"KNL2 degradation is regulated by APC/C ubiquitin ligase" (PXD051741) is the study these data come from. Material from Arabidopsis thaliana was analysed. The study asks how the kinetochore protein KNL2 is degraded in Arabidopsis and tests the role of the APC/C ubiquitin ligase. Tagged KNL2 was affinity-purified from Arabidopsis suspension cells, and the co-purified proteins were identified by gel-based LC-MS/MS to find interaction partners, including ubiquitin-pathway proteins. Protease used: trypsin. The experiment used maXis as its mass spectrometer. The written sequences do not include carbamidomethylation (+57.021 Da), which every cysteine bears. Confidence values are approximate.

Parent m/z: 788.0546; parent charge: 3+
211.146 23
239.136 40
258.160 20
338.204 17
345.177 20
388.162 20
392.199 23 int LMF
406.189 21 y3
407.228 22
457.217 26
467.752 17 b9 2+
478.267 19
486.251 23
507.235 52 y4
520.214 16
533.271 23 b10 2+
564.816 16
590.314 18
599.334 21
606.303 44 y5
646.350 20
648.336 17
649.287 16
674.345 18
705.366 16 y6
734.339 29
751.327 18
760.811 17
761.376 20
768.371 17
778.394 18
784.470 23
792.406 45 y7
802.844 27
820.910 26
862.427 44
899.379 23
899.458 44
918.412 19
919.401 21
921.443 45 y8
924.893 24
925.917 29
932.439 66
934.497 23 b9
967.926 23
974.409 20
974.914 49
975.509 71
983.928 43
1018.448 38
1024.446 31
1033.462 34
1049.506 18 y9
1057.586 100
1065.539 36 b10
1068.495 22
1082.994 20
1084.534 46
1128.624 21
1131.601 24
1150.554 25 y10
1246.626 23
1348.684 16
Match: VHTEPLSGLMFTQESVVTACR
Confidence: high, 99%
Modifications: only the fixed ones
Chemical formula: C101H164N28O33S2
Mass error: -1.6 ppm
Explained intensity: 22%
Backbone bonds with an ion: 10 of 20
Neutral mass: 2361.142 Da
Order not fixed by the main ion series: V1-L9, A19-R21